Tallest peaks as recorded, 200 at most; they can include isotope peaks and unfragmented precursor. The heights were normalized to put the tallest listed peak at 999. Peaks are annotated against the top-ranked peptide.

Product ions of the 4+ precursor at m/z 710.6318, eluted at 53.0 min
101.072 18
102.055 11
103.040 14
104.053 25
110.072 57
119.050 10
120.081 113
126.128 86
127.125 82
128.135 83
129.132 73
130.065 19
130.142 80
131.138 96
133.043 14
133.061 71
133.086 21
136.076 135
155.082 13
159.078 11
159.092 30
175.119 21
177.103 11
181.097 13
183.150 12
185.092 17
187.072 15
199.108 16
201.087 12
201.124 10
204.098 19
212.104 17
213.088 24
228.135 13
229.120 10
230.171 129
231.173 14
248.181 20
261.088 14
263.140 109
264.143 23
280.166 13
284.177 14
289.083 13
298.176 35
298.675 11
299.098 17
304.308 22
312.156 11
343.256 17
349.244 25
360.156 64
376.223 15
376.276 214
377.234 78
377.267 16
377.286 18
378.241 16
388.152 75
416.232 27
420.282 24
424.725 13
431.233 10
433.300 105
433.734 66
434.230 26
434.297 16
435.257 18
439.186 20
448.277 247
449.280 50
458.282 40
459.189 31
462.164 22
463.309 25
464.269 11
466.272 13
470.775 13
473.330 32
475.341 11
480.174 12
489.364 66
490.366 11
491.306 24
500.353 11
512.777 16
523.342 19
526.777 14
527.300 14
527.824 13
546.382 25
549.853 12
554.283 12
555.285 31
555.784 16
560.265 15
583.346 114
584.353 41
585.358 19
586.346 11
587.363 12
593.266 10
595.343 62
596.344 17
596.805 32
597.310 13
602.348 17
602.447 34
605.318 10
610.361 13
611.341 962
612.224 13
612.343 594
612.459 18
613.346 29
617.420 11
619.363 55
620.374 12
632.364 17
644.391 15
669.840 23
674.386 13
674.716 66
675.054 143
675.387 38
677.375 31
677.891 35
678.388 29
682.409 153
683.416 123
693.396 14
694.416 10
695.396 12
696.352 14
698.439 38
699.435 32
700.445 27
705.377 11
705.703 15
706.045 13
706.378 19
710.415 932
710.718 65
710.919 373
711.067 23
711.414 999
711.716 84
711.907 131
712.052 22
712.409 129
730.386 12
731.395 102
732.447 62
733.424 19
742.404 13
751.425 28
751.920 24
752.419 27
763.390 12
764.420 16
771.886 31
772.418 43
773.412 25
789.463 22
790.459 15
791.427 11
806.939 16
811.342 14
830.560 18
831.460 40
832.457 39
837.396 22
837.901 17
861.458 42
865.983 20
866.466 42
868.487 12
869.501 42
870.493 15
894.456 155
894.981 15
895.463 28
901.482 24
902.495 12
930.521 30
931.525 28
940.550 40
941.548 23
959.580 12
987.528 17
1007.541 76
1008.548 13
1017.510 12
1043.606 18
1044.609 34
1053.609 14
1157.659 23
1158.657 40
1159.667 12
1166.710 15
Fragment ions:
imm Q	101.072
imm M	104.053
imm H	110.072
imm F	120.081
reporter	126.128
reporter	127.125
reporter	128.135
reporter	129.132
reporter	130.142
reporter	131.138
imm W	159.092
cleaved tag	230.171
cleaved tag M+1	231.173
b(3)^2	298.176
b(3)^2 M+1	298.675
b(1)	343.256
b(5)^2	376.223
y(1)	376.276
b(6)-H2O^2	424.725
b(6)^2	433.734
y(5)^2	435.257
b(2)	458.282
y(6)^2	470.775
y(2)	491.306
b(7)^2	526.777
b(8)^2	555.285
b(8)^2 M+1	555.784
b(3)	595.343
b(3) M+1	596.344
b(9)-H2O^2	596.805
b(9)-H2O^2 M+1	597.310
y(3)-NH3	602.348
y(3)	619.363
b(10)^2	669.840
b(4)-NH3	677.375
y(10)^2	677.891
y(10)^2 M+1	678.388
b(4)	694.416
precursor-NH3^4	706.378
y(4)	732.447
b(5)-H2O	733.424
b(5)	751.425
b(12)^2	771.886
y(12)-NH3^2	806.939
b(13)^2	837.396
b(13)^2 M+1	837.901
y(13)^2	865.983
b(6)	866.466
y(5)	869.501
y(6)	940.550
y(6) M+1	941.548
y(15)^2	987.528
y(7)	1053.609
y(8)	1166.710
Interpretation: (tmt)-LN(deam)HVGDWGTQFGMLIAHLQDK(tmt)
Confidence in the match: 99%
PTMs: a TMT 6/10/11-plex tag on the N-terminus, deamidation on N2 and a TMT 6/10/11-plex tag on K21; Molecular formula: C123[13C]8H201N31[15N]2O35S; Monoisotopic mass: 2838.4893 Da; Precursor mass error: +3.1 ppm; Cleavages seen: 19 of 20; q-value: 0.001; Protein: Arginine--tRNA ligase, cytoplasmic (Rars1, P40329); Species: Rattus norvegicus; Observed mass: 2838.498 Da; Order not fixed by the main ion series: T9-Q10

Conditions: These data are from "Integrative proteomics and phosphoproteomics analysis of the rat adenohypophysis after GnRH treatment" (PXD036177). organism=Rattus norvegicus. The peptides come from proteins digested with trypsin. Setup: Q Exactive HF, HCD.